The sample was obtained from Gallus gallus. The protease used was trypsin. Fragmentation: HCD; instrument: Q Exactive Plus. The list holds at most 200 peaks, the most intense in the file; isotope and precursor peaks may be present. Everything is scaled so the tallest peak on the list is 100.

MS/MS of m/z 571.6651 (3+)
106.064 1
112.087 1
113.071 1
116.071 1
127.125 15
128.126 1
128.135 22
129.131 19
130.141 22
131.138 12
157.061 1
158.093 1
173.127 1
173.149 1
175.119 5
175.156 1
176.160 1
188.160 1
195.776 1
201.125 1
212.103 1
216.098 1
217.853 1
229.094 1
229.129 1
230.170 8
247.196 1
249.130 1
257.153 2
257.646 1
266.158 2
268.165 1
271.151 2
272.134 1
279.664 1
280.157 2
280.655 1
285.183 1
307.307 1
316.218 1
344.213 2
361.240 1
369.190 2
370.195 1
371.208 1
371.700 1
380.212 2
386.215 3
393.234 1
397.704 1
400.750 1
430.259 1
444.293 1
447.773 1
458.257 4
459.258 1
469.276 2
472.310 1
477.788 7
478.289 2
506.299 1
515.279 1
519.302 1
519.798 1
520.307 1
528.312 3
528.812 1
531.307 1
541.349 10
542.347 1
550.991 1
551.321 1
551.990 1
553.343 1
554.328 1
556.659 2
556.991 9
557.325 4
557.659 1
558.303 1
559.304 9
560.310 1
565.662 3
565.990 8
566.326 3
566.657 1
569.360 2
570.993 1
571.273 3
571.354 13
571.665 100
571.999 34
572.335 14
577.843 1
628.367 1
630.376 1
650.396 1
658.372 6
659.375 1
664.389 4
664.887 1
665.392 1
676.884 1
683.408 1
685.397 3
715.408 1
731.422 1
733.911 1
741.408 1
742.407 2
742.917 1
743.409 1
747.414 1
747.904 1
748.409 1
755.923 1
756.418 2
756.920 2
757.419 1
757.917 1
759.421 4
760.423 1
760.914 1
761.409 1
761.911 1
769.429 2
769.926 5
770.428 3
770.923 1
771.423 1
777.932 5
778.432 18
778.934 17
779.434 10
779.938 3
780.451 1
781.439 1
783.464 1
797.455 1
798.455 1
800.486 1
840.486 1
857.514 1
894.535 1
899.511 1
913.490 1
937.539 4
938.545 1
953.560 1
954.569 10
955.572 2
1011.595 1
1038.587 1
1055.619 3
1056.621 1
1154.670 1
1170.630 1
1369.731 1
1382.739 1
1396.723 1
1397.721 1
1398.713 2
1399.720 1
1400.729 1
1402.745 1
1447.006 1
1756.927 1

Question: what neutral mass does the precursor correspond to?
The value is 1711.973 Da, the product of (m/z − 1.00728) and 3.

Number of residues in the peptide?
It has 12 residues.

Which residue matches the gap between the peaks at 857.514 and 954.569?
Observed difference: 97.055. Matching residue: proline (P). Residue mass: 97.053.

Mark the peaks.
* 112.09 = R-17 immonium
* 127.13 = reporter ion
* 128.13 = reporter ion
* 128.14 = reporter ion
* 129.13 = reporter ion
* 130.14 = reporter ion
* 131.14 = reporter ion
* 158.09 = y1-17
* 173.13 = TV-28 internal
* 175.12 = y1
* 201.13 = TV internal
* 212.10 = PN internal
* 216.10 = NT internal
* 230.17 = tag ion
* 271.15 = y2-18
* 272.13 = y2-17
* 316.22 = a1
* 344.21 = b1
* 369.19 = y3-17
* 370.20 = y3-17 isotope
* 386.22 = y3
* 400.75 = y5^2
* 430.26 = a2
* 458.26 = b2
* 459.26 = b2 isotope
* 469.28 = y7-17^2
* 472.31 = GGK(+229.16) internal
* 477.79 = y7^2
* 478.29 = y7^2 isotope
* 519.30 = y8-18^2
* 519.80 = y8-17^2
* 528.31 = y8^2
* 528.81 = y8^2 isotope
* 531.31 = a3
* 559.30 = b3
* 560.31 = b3 isotope
* 565.66 = precursor-18^3
* 565.99 = precursor-17^3
* 566.33 = precursor-17^3 isotope
* 566.66 = precursor-17^3 2nd isotope
* 569.36 = K(+229.16)PN internal
* 571.67 = precursor^3
* 572.00 = precursor^3 isotope
* 572.34 = precursor^3 2nd isotope
* 577.84 = y9^2
* 628.37 = y10^2
* 630.38 = a4
* 658.37 = b4
* 659.38 = b4 isotope
* 664.39 = b9^2
* 664.89 = b9^2 isotope
* 665.39 = b9^2 2nd isotope
* 676.88 = y11-17^2
* 685.40 = y11^2
* 731.42 = a5
* 741.41 = b5-18
* 759.42 = b5
* 760.42 = b5 isotope
* 783.46 = y5-17
* 800.49 = y5
* 840.49 = y6-17
* 857.51 = y6
* 913.49 = b7
* 937.54 = y7-17
* 938.55 = y7-17 isotope
* 954.57 = y7
* 955.57 = y7 isotope
* 1038.59 = y8-17
* 1055.62 = y8
* 1056.62 = y8 isotope
* 1154.67 = y9

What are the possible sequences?
(+229.16)-NNTVTPGGK(+229.16)PNR (high)